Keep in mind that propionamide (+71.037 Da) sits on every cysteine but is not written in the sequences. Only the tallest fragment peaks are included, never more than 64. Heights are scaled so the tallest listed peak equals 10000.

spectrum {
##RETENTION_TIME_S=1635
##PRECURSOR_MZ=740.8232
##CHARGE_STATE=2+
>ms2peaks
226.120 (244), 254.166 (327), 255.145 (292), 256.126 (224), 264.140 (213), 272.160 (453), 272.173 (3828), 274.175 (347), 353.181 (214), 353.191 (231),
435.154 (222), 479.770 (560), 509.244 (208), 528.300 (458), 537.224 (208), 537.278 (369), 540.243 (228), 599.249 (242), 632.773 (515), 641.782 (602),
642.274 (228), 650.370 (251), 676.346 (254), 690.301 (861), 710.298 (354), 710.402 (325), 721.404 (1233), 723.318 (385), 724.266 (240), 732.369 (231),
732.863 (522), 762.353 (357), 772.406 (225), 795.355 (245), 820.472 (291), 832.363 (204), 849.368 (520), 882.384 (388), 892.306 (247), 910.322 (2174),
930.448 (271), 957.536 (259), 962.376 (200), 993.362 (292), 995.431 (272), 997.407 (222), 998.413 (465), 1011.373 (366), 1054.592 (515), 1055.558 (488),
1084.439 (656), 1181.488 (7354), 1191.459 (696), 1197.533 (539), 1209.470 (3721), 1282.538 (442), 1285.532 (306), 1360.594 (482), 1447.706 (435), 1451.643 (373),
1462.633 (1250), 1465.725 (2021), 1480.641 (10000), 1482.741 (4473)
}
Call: TPTPSDSYCADPR, 0.99
Modified residues: only the fixed ones
Calculated monoisotopic mass: 1479.6300 Da
Error: +1.2 ppm
Bond coverage: 9 of 12
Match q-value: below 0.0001
Source protein: Apical junction component 1 homolog (AJM1, C9J069)
Protein's organism: Homo sapiens
Order not shown by the fragments: C9-D11, P12-R13
Peak identities: 255.145 (y2-NH3) | 272.160 (a3) | 272.173 (y2) | 632.773 (y11-H2O++) | 641.782 (y11++) | 690.301 (y12++) | 724.266 (int. PSDSYC) | 795.355 (y6) | 849.368 (b8) | 882.384 (y7) | 997.407 (y8) | 1084.439 (y9) | 1181.488 (y10) | 1191.459 (b11-H2O) | 1209.470 (b11) | 1282.538 (y11) | 1480.641 (p)

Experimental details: The sample material stems from Homo sapiens. Sample details: material: cerebral cortex; clinical group: chronic traumatic encephalopathy; extract: sarkosyl-insoluble fraction. Proteins were subjected to digestion with trypsin. Data were collected on timsTOF Pro.